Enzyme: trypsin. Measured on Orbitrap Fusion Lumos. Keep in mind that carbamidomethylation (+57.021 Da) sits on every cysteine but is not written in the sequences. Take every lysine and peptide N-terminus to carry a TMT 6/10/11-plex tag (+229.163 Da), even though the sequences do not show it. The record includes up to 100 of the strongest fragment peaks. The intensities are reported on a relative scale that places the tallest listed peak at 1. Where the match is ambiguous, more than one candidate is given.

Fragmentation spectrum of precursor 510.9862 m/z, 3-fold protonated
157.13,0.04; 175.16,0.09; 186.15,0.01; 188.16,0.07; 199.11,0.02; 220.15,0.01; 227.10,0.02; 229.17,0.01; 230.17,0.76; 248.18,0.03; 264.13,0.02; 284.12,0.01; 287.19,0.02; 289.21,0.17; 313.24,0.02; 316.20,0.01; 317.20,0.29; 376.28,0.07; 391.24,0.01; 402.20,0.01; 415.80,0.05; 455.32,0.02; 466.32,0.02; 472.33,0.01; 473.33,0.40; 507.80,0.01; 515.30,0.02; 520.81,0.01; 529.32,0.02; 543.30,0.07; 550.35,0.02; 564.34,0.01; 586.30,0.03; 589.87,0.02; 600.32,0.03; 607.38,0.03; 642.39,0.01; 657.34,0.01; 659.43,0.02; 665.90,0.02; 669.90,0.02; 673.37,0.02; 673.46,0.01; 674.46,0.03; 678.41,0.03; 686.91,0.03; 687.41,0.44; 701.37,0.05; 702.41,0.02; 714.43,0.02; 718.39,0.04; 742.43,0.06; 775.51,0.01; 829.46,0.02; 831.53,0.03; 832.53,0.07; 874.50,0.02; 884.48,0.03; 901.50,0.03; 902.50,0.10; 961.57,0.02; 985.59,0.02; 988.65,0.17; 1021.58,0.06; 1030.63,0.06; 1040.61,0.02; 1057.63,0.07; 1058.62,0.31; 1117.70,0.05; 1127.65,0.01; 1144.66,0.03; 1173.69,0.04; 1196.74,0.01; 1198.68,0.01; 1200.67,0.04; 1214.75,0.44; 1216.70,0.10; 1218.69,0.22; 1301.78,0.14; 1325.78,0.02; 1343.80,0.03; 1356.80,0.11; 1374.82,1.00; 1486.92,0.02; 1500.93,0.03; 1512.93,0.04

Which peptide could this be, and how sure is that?
1. SPEGTKPK | 0.99

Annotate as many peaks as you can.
[(230.17, "whole tag"), (1214.75, "y7+"), (473.33, "y2+"), (1058.62, "b6+"), (317.20, "b1+"), (289.21, "a1+"), (988.65, "y5+"), (543.30, "b3+"), (376.28, "y1+"), (742.43, "int(PEGTK)"), (1030.63, "a6+"), (415.80, "y3++"), (1117.70, "y6+"), (701.37, "b5+"), (600.32, "b4+"), (1040.61, "b6-H2O+"), (455.32, "y2-H2O+"), (515.30, "a3+"), (673.37, "a5+"), (466.32, "y4++"), (550.35, "y6-H2O++"), (1196.74, "y7-H2O+"), (520.81, "b6-H2O++"), (284.12, "int(PEG)")]

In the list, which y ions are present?
y1, y2, y3, y4, y5, y6 and y7.

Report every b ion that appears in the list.
b1, b3, b4, b5 and b6.

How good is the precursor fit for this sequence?
The computed m/z is 510.9868; the error is therefore -1.2 ppm.